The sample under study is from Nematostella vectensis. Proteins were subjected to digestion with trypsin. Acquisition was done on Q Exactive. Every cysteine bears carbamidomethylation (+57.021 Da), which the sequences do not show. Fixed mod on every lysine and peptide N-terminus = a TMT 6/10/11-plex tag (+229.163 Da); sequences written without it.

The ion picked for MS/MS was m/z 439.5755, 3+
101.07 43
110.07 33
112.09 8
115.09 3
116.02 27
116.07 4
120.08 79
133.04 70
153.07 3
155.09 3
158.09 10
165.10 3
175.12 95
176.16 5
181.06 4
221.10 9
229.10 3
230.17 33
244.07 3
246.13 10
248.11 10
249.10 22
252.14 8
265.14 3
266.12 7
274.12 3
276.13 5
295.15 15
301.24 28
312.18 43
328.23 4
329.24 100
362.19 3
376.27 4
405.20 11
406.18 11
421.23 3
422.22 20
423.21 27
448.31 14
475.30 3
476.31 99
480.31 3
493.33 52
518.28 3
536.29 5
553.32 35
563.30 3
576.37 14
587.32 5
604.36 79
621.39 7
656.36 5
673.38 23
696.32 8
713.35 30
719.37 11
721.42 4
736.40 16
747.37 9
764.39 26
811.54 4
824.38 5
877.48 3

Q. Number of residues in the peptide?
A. It contains 8 residues.

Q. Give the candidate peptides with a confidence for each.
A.
1) VFQCIQHR | firm

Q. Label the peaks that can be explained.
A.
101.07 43 immonium Q
110.07 33 immonium H
112.09 8 immonium R-NH3
115.09 3 unknown
116.02 27 unknown
116.07 4 unknown
120.08 79 immonium F
133.04 70 immonium C(cam)
153.07 3 unknown
155.09 3 unknown
158.09 10 y1-NH3+
165.10 3 unknown
175.12 95 y1+
176.16 5 unknown
181.06 4 unknown
221.10 9 unknown
229.10 3 unknown
230.17 33 cleaved tag
244.07 3 unknown
246.13 10 CI-CO internal
248.11 10 unknown
249.10 22 unknown
252.14 8 unknown
265.14 3 unknown
266.12 7 QH internal
274.12 3 CI internal
276.13 5 FQ internal
295.15 15 y2-NH3+
301.24 28 a1+
312.18 43 y2+
328.23 4 unknown
329.24 100 b1+
362.19 3 unknown
376.27 4 unknown
405.20 11 unknown
406.18 11 unknown
421.23 3 unknown
422.22 20 y3-H2O+
423.21 27 y3-NH3+
448.31 14 a2+
475.30 3 unknown
476.31 99 b2+
480.31 3 unknown
493.33 52 unknown
518.28 3 unknown
536.29 5 y4-NH3+
553.32 35 y4+
563.30 3 unknown
576.37 14 a3+
587.32 5 unknown
604.36 79 b3+
621.39 7 unknown
656.36 5 unknown
673.38 23 unknown
696.32 8 y5-NH3+
713.35 30 y5+
719.37 11 unknown
721.42 4 unknown
736.40 16 a4+
747.37 9 b4-NH3+
764.39 26 b4+
811.54 4 unknown
824.38 5 y6-NH3+
877.48 3 b5+

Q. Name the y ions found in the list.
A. y1, y2, y4 and y5.

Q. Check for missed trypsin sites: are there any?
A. No.

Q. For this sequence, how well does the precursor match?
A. That is an error of +1.9 ppm, since the calculated m/z is 439.5747.

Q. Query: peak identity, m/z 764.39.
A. Ion b4+ is the peak at m/z 764.39: the first 4 residues (VFQC), charge 1+.